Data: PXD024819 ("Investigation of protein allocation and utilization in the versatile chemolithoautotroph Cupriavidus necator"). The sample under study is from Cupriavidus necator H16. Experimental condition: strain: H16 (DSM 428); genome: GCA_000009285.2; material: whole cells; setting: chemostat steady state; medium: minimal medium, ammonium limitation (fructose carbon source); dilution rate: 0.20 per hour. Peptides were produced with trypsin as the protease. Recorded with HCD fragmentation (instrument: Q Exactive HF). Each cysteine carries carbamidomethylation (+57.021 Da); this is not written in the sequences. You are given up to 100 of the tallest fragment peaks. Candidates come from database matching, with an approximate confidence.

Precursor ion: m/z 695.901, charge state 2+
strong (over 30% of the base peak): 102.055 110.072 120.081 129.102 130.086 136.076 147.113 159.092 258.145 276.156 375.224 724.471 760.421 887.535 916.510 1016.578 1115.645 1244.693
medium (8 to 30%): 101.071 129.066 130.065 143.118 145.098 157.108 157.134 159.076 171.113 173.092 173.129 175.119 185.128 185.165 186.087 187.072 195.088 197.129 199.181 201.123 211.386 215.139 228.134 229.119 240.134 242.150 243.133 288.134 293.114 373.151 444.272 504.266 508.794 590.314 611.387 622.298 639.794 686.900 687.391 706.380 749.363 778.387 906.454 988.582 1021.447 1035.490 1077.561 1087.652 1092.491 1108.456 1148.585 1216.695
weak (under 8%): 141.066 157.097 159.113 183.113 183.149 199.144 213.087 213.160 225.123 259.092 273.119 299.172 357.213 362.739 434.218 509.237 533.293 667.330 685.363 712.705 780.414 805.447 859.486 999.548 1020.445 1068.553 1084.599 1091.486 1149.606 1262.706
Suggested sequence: RVLLELYEVEK
Match confidence: 0.99
Also possible: n/a
Elemental formula: C64H107N15O19
Intensity explained: 46%
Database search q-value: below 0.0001
Protein match: Lipopolysaccharide assembly protein B (lapB, Q0KDH3)
Position in protein: 145-155
Species: Cupriavidus necator
Precursor neutral mass: 1389.787 Da
Fragment assignments:
102.055  immonium E
129.102  y1-H2O
130.086  y1-NH3
136.076  immonium Y
147.113  y1
258.145  y2-H2O
276.156  y2
357.213  y3-H2O
362.739  b6++
375.224  y3
444.272  b7++
504.266  y4
508.794  b8++
611.387  b5
667.330  y5
686.900  precursor-H2O++
687.391  precursor-NH3++
724.471  b6
780.414  y6
887.535  b7
988.582  a8
999.548  b8-NH3
1016.578  b8
1087.652  a9
1115.645  b9
1216.695  a10
1244.693  b10